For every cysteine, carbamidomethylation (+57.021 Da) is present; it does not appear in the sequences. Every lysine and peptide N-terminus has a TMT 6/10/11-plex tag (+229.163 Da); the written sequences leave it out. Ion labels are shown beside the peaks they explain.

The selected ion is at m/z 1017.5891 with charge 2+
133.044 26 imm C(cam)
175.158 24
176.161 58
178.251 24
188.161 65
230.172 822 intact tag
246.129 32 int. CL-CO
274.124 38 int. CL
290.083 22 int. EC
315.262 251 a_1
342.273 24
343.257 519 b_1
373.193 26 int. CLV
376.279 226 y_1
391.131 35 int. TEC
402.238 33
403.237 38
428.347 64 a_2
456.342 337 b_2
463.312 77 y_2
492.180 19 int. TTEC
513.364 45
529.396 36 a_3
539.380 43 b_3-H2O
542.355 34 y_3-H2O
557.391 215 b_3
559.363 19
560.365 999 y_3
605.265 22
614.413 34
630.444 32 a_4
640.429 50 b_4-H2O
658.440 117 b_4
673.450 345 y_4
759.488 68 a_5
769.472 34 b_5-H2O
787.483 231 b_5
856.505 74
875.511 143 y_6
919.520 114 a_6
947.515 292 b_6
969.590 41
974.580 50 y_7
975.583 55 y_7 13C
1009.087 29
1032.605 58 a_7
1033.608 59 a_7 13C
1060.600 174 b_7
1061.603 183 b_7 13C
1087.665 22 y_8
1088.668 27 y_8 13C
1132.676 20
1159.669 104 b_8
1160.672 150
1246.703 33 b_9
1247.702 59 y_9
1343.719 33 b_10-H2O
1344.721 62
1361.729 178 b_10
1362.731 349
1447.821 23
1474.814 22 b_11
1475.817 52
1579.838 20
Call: LLTTECLVSDIPSK
Assignment confidence: 99%
Also possible: nothing close
Mods: only the fixed ones; Chemical formula: C84[13C]8H158N18[15N]2O28S; Share of listed intensity explained: 84%; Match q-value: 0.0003; Protein: Chaperonin GroEL (groEL, B8FNT7); Protein positions: 511-524; Neutral mass: 2033.164 Da; Termini: one end was not made by the enzyme; Stretches of unproven order: none

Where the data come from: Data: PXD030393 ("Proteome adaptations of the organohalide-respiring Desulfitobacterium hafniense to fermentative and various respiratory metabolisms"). Origin (species): Desulfitobacterium hafniense DCB-2. Recorded for this sample: strain: DCB-2; material: cells; extract: OFF-Gel peptide fraction; fraction: 02. For digestion, trypsin was used. Tandem mass spectra were obtained on Orbitrap Fusion Lumos by means of HCD fragmentation.